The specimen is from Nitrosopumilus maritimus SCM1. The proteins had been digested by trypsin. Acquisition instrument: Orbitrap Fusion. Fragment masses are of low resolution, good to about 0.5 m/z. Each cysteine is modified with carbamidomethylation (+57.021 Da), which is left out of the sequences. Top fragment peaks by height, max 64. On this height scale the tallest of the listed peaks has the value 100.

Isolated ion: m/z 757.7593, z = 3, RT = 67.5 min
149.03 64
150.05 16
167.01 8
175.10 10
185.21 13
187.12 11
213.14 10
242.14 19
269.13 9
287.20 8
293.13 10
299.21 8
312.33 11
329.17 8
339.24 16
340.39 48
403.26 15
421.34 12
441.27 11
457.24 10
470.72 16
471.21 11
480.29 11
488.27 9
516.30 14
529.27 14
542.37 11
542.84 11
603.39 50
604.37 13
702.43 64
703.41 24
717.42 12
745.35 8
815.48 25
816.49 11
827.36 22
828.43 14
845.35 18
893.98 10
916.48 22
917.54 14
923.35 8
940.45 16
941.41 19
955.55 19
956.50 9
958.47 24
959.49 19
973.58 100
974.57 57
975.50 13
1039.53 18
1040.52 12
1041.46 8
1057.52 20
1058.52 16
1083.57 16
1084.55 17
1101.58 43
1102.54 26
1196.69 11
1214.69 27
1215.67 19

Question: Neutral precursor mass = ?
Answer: It is 2270.256 Da, since (m/z − 1.00728) × 3 gives that value.

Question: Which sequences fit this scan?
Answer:
1. QSLQTGETLVLQGTLVSLVER (prob. 99%)

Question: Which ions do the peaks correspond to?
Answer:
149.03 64 [none]
150.05 16 [none]
167.01 8 [none]
175.10 10 [y1]
185.21 13 [none]
187.12 11 [none]
213.14 10 [none]
242.14 19 [none]
269.13 9 [none]
287.20 8 [y2-NH3]
293.13 10 [none]
299.21 8 [none]
312.33 11 [none]
329.17 8 [b3]
339.24 16 [none]
340.39 48 [none]
403.26 15 [y3]
421.34 12 [none]
441.27 11 [none]
457.24 10 [b4]
470.72 16 [none]
471.21 11 [none]
480.29 11 [none]
488.27 9 [none]
516.30 14 [y4]
529.27 14 [b10 2+]
542.37 11 [none]
542.84 11 [none]
603.39 50 [y5]
604.37 13 [y5 isotope]
702.43 64 [y6]
703.41 24 [y6 isotope]
717.42 12 [none]
745.35 8 [none]
815.48 25 [y7]
816.49 11 [y7 isotope]
827.36 22 [b8-H2O]
828.43 14 [b8-H2O isotope]
845.35 18 [b8]
893.98 10 [none]
916.48 22 [y8]
917.54 14 [y8 isotope]
923.35 8 [none]
940.45 16 [b9-H2O]
941.41 19 [b9-NH3]
955.55 19 [y9-H2O]
956.50 9 [none]
958.47 24 [b9]
959.49 19 [none]
973.58 100 [y9]
974.57 57 [y9 isotope]
975.50 13 [none]
1039.53 18 [b10-H2O]
1040.52 12 [b10-H2O isotope]
1041.46 8 [none]
1057.52 20 [b10]
1058.52 16 [b10 isotope]
1083.57 16 [y10-H2O]
1084.55 17 [y10-NH3]
1101.58 43 [y10]
1102.54 26 [y10 isotope]
1196.69 11 [y11-H2O]
1214.69 27 [y11]
1215.67 19 [y11 isotope]

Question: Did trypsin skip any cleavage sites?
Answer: There are none.

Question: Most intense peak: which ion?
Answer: What appears at m/z 973.58 is y9, namely the last 9 residues (GTLVSLVER), charge 1+.